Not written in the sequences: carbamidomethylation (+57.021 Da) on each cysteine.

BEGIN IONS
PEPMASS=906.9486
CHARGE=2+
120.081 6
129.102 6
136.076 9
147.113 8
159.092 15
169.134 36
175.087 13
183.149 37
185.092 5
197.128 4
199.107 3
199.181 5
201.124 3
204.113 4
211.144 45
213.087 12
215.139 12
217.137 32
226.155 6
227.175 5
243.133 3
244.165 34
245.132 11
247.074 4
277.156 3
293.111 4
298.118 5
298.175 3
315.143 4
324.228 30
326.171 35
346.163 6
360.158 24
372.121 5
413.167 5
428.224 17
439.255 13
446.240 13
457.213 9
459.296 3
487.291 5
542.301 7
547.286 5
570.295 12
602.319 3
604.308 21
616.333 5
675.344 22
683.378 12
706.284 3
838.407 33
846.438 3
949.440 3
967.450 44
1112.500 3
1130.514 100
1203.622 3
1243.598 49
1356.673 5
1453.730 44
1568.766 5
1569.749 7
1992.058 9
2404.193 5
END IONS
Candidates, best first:
#1 LMDPLLYEYAGTW(+15.99)PK	90%
PTMs: oxidation on W13
Elemental formula: C86H125N17O24S
Peak annotations:
129.102  y1-H2O
136.076  Y immonium
147.113  y1
159.092  W immonium
183.149  internal PL-CO
185.092  internal DP-CO
199.181  internal LL-CO
211.144  internal PL
213.087  internal DP
217.137  a2
226.155  y2-H2O
227.175  internal LL
244.165  y2
245.132  b2
247.074  internal MD
277.156  internal LY
293.111  internal YE
324.228  internal PLL
326.171  internal DPL
360.158  b3
439.255  internal DPLL
446.240  y3
457.213  b4
487.291  internal PLLY
542.301  a5
547.286  y4
570.295  b5
604.308  y5
616.333  internal PLLYE
675.344  y6
683.378  b6
838.407  y7
846.438  b7
949.440  y8-H2O
967.450  y8
1112.500  y9-H2O
1130.514  y9
1243.598  y10
1356.673  y11
1453.730  y12
1568.766  y13

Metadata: Species sampled: Danio rerio. Sample details: material: larval heads. The digest was prepared with trypsin. For these measurements the instrument was Q Exactive. Charge deconvolution was applied to those fragments whose charge was readable.